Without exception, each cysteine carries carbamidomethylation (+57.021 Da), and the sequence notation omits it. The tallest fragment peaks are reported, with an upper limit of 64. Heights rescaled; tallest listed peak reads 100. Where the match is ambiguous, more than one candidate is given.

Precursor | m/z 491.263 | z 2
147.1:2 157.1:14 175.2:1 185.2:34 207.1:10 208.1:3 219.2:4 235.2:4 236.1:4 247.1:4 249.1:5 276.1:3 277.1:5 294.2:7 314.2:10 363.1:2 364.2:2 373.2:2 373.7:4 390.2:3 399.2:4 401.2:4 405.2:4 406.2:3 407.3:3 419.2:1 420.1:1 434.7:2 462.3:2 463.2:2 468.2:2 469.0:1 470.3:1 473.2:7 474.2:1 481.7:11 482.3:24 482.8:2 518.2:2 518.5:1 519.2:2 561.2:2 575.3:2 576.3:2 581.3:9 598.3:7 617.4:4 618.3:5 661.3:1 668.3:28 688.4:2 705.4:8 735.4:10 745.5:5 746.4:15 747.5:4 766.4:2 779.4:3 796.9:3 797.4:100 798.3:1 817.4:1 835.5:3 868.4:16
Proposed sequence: LAESSSLFK
How sure: near certain
Not ruled out: none in contention
PTMs: none | Chemical formula: C44H72N10O15 | Calculated mass: 980.5179 Da | Backbone bonds with an ion: 7 of 8 | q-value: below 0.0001 | Taxon: Prymnesium parvum | Measured neutral mass: 980.511 Da | Order not shown by the fragments: none
Ions assigned: 157.1 = a2, 185.2 = b2, 276.1 = y2-18, 277.1 = y2-17, 294.2 = y2, 314.2 = b3, 399.2 = y7^2+, 401.2 = b4, 407.3 = y3, 434.7 = y8^2+, 482.3 = precursor-18^2+, 575.3 = b6, 581.3 = y5, 668.3 = y6, 688.4 = b7, 779.4 = y7-18, 797.4 = y7, 798.3 = y7 M+1, 835.5 = b8, 868.4 = y8

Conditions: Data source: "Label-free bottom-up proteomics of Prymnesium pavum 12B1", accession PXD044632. Sample organism: Prymnesium parvum. Experimental condition: strain: 12B1; material: lyophilized cell pellet; extract: tryptic peptides (urea/SDS lysate). Proteins were subjected to digestion with trypsin. Acquisition details: instrument Orbitrap Fusion, fragmentation CID. Expect fragment mass errors of up to 0.5 m/z.